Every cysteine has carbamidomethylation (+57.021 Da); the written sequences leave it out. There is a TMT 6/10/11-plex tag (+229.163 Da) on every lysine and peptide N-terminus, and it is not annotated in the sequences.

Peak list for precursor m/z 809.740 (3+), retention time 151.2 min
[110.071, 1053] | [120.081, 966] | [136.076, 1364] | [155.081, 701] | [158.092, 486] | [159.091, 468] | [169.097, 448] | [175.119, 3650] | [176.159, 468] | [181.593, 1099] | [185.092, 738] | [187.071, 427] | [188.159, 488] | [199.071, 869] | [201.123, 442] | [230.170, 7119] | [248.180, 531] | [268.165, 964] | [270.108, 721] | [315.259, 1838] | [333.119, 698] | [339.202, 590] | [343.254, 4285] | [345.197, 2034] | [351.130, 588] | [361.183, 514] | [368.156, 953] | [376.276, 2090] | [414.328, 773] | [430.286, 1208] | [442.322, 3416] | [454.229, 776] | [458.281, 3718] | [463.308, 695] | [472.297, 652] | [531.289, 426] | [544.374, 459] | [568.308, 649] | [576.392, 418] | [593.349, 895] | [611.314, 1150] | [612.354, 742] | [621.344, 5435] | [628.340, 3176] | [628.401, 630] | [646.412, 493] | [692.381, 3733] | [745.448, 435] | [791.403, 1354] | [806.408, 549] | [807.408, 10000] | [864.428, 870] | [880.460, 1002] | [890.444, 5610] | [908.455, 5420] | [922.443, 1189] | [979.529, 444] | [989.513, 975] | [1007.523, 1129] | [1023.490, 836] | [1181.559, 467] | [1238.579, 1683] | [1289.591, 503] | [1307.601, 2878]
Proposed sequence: DLYAN[Ammonia-loss]TVLSGGTTMYPGIADR
How sure: medium, 75%
Measured neutral mass: 2426.198 Da
What each peak is:
[110.071, 1053] <?> | [120.081, 966] <?> | [136.076, 1364] <Imm-Y> | [155.081, 701] <int(PG)> | [158.092, 486] <y1-17> | [159.091, 468] <?> | [169.097, 448] <?> | [175.119, 3650] <y1> | [176.159, 468] <?> | [181.593, 1099] <?> | [185.092, 738] <?> | [187.071, 427] <int(AD)> | [188.159, 488] <?> | [199.071, 869] <int(N[Ammonia-loss]T)> | [201.123, 442] <int(TV)> | [230.170, 7119] <tag ion> | [248.180, 531] <?> | [268.165, 964] <int(PGI)> | [270.108, 721] <int(AN[Ammonia-loss]T)> | [315.259, 1838] <?> | [333.119, 698] <?> | [339.202, 590] <int(PGIA)> | [343.254, 4285] <?> | [345.197, 2034] <b1> | [351.130, 588] <?> | [361.183, 514] <y3> | [368.156, 953] <?> | [376.276, 2090] <?> | [414.328, 773] <?> | [430.286, 1208] <a2> | [442.322, 3416] <?> | [454.229, 776] <int(PGIAD)> | [458.281, 3718] <b2> | [463.308, 695] <?> | [472.297, 652] <?> | [531.289, 426] <y5> | [544.374, 459] <?> | [568.308, 649] <?> | [576.392, 418] <?> | [593.349, 895] <a3> | [611.314, 1150] <y6-17> | [612.354, 742] <?> | [621.344, 5435] <b3> | [628.340, 3176] <y6> | [628.401, 630] <?> | [646.412, 493] <?> | [692.381, 3733] <b4> | [745.448, 435] <?> | [791.403, 1354] <y7> | [806.408, 549] <?> | [807.408, 10000] <?> | [864.428, 870] <?> | [880.460, 1002] <?> | [890.444, 5610] <b6> | [908.455, 5420] <?> | [922.443, 1189] <y8> | [979.529, 444] <?> | [989.513, 975] <b7> | [1007.523, 1129] <?> | [1023.490, 836] <y9> | [1181.559, 467] <y11> | [1238.579, 1683] <y12> | [1289.591, 503] <?> | [1307.601, 2878] <y13-18>

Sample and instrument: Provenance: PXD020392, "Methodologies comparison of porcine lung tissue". Biological source: Sus scrofa domesticus. Sample details: material: lung tissue; tmt mix: control and hydrogen sulfide inhalation lung samples; fraction: fraction 4. The protein sample was treated with trypsin for digestion. Instrument and fragmentation method: Orbitrap Fusion Lumos, HCD.